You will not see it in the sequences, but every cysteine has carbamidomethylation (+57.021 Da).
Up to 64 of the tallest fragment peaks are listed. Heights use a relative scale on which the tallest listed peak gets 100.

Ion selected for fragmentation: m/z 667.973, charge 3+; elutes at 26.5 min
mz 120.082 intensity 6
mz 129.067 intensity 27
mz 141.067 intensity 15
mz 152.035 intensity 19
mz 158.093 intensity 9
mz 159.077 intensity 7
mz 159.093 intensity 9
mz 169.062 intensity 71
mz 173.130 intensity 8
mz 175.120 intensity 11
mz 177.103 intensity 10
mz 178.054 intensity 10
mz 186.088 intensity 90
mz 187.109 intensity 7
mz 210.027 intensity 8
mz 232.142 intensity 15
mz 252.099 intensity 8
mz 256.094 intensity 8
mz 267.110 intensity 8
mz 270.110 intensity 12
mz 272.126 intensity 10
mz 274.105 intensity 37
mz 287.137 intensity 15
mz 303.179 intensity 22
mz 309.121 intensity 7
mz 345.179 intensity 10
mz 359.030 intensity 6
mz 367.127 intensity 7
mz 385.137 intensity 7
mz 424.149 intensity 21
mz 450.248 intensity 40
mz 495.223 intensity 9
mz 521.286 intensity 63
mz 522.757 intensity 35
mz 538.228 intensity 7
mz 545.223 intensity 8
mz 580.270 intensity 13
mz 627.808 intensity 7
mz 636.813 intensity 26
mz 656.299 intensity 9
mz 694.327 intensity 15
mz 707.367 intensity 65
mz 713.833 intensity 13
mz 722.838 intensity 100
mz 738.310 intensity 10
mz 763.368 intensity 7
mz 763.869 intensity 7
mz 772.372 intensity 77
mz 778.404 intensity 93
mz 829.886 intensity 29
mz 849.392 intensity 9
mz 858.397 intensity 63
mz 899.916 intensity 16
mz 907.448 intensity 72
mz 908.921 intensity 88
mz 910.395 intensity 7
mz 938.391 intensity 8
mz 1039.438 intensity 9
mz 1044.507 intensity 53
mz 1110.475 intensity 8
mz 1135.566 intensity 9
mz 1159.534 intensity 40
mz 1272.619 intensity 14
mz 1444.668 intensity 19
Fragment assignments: 175.120 (y1); 232.142 (y2); 303.179 (y3); 450.248 (y4); 521.286 (y5); 707.367 (y6); 778.404 (y7); 907.448 (y8); 1044.507 (y9); 522.757 (y9^2+); 1159.534 (y10); 580.270 (y10^2+); 1272.619 (y11); 636.813 (y11^2+); 694.327 (y12^2+); 1444.668 (y13); 722.838 (y13^2+); 772.372 (y14^2+); 829.886 (y15^2+); 858.397 (y16^2+); 908.921 (y17^2+); 186.088 (b2); 287.137 (b3); 627.808 (y11-H2O^2+); 713.833 (y13-H2O^2+); 763.368 (y14-H2O^2+); 849.392 (y16-H2O^2+); 899.916 (y17-H2O^2+); 169.062 (b2-NH3); 270.110 (b3-NH3); 158.093 (a2); 129.067 (internal AG); 141.067 (internal TG-H2O); 159.077 (internal TG); 256.094 (internal TGD-H2O); 267.110 (internal HE); 272.126 (internal GDV); 274.105 (internal TGD); 495.223 (internal LDHE); 120.082 (imm F); 159.093 (imm W); 763.869 (y14-H2O^2+ isotope)
Suggested sequence: GQTGDVGDLDHEAWAFAGR [0.99]
Modifications: none
Bond coverage: 17 of 18
Peptide ends: one end was not made by the enzyme

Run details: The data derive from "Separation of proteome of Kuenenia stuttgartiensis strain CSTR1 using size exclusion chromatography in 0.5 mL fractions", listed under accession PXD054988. Sample source (organism): Candidatus Kuenenia stuttgartensis. Experimental condition: run type: fraction series; strain: CSTR1; material: cell extract; extract: size exclusion fraction F4 (0.5 mL); fraction: F4. The protein sample was treated with trypsin for digestion. Measured on Orbitrap Fusion (HCD).